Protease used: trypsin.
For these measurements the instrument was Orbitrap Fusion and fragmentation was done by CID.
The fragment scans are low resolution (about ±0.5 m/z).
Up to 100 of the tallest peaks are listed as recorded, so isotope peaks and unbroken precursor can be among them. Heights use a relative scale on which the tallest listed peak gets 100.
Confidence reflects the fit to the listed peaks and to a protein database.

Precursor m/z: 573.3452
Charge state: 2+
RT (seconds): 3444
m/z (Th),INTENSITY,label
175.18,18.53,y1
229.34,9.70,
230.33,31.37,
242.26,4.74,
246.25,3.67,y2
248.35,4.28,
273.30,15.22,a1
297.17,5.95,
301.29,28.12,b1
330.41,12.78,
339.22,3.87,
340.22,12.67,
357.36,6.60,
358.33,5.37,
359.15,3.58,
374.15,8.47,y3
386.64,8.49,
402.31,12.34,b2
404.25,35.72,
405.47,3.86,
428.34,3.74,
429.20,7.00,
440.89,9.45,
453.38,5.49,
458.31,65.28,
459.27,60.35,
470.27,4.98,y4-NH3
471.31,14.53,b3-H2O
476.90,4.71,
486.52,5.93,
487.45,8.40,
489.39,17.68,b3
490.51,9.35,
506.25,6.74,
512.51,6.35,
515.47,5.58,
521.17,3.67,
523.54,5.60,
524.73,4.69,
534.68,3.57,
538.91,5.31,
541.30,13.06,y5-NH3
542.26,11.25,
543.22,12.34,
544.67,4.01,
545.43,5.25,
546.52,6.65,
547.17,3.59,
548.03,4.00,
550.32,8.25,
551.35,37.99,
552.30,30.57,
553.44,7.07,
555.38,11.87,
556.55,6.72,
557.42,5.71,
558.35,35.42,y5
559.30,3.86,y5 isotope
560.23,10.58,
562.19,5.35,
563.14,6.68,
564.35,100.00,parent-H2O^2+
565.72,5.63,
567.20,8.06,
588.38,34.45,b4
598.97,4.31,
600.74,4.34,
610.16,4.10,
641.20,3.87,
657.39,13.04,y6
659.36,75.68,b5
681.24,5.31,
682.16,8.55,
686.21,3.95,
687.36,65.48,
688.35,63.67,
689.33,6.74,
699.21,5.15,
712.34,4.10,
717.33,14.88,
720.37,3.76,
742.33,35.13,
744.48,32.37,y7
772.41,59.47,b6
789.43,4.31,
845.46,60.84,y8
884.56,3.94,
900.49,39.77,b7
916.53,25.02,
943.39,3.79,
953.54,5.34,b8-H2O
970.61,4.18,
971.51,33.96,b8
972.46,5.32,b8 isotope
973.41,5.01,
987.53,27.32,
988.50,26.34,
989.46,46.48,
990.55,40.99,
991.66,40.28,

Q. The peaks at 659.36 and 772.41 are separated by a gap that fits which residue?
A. The separation is 113.05, consistent with leucine or isoleucine (L/I) at residue mass 113.08.

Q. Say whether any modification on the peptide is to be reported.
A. Yes (a TMT 6/10/11-plex tag on the N-terminus).

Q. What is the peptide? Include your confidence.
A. {"[TMT6plex]-ATSVALQAR": "99%"}

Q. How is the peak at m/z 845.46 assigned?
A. The ion y8 accounts for m/z 845.46: the last 8 residues (TSVALQAR), charge 1+.